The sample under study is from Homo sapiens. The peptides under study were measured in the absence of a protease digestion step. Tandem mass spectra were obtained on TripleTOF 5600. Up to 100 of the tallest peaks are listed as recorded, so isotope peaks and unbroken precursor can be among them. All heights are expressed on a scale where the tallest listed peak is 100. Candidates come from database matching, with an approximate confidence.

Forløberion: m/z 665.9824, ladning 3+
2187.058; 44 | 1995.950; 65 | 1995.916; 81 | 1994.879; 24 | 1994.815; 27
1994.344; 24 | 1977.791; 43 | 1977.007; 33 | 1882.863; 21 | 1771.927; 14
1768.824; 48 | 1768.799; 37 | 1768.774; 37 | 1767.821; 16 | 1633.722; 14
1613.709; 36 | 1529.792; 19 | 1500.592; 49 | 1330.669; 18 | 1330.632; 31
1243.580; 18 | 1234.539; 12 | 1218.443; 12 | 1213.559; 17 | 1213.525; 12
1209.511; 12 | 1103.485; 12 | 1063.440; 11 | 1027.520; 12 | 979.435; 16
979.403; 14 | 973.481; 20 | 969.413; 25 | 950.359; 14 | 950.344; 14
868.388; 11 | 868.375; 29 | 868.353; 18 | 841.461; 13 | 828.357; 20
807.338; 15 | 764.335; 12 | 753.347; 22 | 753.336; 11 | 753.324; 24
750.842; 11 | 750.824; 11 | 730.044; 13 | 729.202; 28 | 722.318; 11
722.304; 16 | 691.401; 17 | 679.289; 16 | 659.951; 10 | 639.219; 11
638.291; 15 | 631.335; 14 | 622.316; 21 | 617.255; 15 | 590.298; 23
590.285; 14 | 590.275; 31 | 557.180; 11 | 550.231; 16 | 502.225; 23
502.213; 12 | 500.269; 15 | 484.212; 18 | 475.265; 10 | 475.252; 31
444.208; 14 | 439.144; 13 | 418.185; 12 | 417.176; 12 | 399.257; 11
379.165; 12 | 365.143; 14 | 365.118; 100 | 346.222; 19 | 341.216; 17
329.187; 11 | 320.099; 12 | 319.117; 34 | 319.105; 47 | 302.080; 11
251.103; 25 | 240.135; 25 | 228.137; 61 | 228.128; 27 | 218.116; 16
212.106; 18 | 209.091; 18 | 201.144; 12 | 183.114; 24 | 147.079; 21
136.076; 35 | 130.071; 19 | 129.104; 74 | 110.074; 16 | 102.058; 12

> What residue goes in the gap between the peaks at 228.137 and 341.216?
A residue mass of 113.084, that of leucine or isoleucine (L/I), matches the observed gap of 113.079.

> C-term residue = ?
Q (glutamine).

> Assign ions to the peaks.
147.079,y1
218.116,y2
475.252,y4
590.275,y5
753.336,y6
868.375,y7
969.413,y8
764.335,y12(2+)
828.357,y13(2+)
1768.799,y14
1882.863,y15
228.137,b2
341.216,b3
1027.520,b8
1243.580,b10
329.187,y3-17
1633.722,b13-17
1995.916,prec
136.076,imm. Y

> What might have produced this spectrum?
1. INLQEKDWTDYDEKAQ, probability 0.99

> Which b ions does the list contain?
b2, b3, b8 and b10.

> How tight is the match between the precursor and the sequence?
m/z calculated: 665.9813. Resulting error: +1.6 ppm.